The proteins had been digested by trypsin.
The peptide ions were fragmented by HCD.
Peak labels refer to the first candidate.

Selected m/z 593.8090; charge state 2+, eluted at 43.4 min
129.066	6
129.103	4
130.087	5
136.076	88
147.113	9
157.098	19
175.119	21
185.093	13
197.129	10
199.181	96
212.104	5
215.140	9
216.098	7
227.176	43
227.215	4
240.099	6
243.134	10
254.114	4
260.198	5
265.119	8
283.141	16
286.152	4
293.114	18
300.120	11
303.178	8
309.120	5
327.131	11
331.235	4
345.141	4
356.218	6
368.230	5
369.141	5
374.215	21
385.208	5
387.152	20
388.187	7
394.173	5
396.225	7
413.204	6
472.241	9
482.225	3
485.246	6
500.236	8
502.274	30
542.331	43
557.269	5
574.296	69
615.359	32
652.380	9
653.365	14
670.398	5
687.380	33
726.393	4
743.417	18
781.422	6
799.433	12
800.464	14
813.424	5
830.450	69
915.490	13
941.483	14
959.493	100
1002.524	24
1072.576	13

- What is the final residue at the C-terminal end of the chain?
  R, that is, arginine.

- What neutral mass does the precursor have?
  Result 1185.603 Da; calc: (m/z − 1.00728) × 2.

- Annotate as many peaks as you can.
  y_1 +R 175.119; y_2 +Q 303.178; y_5 +PSS 574.296; y_6 +L 687.380; y_7 +I 800.464; y_8 +D 915.490; y_9 +S 1002.524; b_2 +SP 185.093; b_4 +SD 387.152; b_5 +I 500.236; y_2-NH3 286.152; y_5-NH3 557.269; b_3-H2O 254.114; b_4-H2O 369.141; b_5-H2O 482.225; a_2 157.098; a_5 472.241; internal-PSD 300.120; internal-LPSS 385.208; internal-PSDI 413.204

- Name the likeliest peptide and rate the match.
  SPSDILPSSQR (0.99)
Further peaks fit a co-eluting peptide: LLESQLQAQR/2 at m/z 593.33, with b_2 227.176; b_3 356.218; y_3 374.215; y_4 502.274; y_5 615.359; y_6 743.417; y_7 830.450; y_8 959.493; y_9 1072.576